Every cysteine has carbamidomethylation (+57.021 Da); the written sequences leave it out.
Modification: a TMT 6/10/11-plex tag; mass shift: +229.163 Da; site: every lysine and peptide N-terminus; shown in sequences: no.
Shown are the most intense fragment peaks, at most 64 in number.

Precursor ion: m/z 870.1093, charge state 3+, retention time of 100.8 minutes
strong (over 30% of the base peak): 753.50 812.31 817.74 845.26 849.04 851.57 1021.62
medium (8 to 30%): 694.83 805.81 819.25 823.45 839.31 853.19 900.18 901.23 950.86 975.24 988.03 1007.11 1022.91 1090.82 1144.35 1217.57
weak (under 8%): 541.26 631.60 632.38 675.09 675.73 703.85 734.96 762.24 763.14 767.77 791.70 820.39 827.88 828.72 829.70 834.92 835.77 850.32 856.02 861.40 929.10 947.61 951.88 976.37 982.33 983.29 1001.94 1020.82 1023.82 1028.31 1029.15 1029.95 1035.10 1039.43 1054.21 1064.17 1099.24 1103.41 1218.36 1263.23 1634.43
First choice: YGGPPPDSVYSGVQPGIGTEVFVG, 0.60
Measured neutral mass: 2607.306 Da
Identified fragments: 975.24 = y10, 703.85 = b12++, 753.50 = b13++, 817.74 = b14++, 950.86 = b17++, 1144.35 = b21++, 1217.57 = b22++, 694.83 = b12-H2O++, 976.37 = y10 isotope

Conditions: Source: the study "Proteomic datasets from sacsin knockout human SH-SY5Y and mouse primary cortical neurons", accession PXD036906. The sample was prepared from Mus musculus. The digestion used trypsin. Fragmentation mode: CID. Fragment masses are of low resolution, good to about 0.5 m/z.